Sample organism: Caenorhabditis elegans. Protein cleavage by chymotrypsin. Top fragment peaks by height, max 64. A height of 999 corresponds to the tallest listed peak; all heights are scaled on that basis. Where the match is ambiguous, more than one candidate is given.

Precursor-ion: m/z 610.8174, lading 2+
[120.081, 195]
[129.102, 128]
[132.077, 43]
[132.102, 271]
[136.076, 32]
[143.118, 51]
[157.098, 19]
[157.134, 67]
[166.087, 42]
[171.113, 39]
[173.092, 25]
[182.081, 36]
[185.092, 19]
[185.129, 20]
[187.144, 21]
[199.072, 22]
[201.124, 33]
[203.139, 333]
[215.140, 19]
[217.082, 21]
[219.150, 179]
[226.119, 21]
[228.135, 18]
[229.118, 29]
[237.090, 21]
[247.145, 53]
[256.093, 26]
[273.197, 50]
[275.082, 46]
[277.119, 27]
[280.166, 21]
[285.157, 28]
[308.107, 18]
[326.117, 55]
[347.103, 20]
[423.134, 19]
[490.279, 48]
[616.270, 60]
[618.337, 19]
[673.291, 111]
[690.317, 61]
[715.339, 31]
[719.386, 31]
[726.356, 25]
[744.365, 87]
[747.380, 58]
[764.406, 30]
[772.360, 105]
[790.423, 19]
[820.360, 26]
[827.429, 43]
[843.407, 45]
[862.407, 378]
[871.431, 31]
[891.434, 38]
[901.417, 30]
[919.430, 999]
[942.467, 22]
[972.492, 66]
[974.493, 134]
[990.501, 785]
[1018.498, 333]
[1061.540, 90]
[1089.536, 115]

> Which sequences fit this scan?
FVSRQEDGVAL (prob. 0.99)

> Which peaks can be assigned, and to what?
mz,ion
120.081,immonium F
129.102,internal GV-CO
132.102,y1
143.118,internal VA-CO
157.098,internal GV
171.113,internal VA
185.129,y2-H2O
203.139,y2
219.150,a2
228.135,internal GVA
247.145,b2
490.279,b4
618.337,b5
719.386,a6
747.380,b6
862.407,b7
891.434,a8
901.417,b8-H2O
919.430,b8
974.493,y9
990.501,a9
1018.498,b9
1061.540,a10
1089.536,b10